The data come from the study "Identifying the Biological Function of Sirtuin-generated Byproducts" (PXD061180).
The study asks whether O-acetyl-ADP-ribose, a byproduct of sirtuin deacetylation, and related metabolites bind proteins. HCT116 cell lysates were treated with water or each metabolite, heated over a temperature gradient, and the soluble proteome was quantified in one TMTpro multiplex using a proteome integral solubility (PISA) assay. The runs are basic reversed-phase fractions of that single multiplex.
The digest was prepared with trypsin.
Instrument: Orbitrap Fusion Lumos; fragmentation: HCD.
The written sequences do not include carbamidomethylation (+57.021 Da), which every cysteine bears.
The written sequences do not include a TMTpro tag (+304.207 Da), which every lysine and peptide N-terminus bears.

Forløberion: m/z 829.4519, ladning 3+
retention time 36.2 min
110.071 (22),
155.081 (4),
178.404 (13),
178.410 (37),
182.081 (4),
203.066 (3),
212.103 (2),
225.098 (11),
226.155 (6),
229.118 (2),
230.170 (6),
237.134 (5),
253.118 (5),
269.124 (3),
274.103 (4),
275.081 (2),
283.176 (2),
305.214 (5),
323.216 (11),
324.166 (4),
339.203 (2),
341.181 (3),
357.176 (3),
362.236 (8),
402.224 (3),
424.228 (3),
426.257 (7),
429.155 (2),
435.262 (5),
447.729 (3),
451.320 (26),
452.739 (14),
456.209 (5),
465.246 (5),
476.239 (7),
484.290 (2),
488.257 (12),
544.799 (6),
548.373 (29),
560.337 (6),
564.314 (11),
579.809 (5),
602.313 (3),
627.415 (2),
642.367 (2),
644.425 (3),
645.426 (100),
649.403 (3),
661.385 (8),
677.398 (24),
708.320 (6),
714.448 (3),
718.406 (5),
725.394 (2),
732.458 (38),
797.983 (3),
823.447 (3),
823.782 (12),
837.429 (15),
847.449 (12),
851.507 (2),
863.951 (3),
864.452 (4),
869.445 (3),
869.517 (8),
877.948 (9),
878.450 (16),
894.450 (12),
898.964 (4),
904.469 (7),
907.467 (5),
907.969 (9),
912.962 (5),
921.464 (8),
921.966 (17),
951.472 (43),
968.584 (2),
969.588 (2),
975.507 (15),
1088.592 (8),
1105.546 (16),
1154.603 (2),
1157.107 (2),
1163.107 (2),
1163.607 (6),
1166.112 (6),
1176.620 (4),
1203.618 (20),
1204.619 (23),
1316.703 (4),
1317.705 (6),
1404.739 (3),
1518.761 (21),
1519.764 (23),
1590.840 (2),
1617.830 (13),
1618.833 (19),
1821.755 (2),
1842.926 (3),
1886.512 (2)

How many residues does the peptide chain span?
19 residues long.

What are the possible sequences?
{"GPTTGEGALDLSDVHSPPK": "99%"}

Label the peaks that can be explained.
mz,ion
110.071,immonium H
203.066,SD internal
225.098,HS internal
229.118,LD internal
237.134,VH internal
305.214,cleaved tag
323.216,y3++
324.166,VHS internal
357.176,PTTG internal
362.236,b1
426.257,y5-H2O++
435.262,y5++
451.320,y1
548.373,y2
560.337,b3
627.415,y3-H2O
642.367,y9++
645.426,y3
661.385,b4
714.448,y4-H2O
718.406,b5
732.458,y4
823.447,precursor-H2O+++
823.782,precursor-NH3+++
847.449,b6
851.507,y5-H2O
869.517,y5
877.948,b15++
878.450,b15++ isotope
904.469,b7
921.464,b16++
921.966,b16++ isotope
968.584,y6
969.588,y6 isotope
975.507,b8
1088.592,b9
1203.618,b10
1204.619,b10 isotope
1316.703,b11
1317.705,b11 isotope
1518.761,b13
1519.764,b13 isotope
1617.830,b14
1618.833,b14 isotope

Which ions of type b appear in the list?
b1, b3, b4, b5, b6, b7, b8, b9, b10, b11, b13, b14, b15 and b16.

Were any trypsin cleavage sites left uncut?
No missed sites.

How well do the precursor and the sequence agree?
From the calculated m/z, 829.4509, an error of +1.2 ppm follows.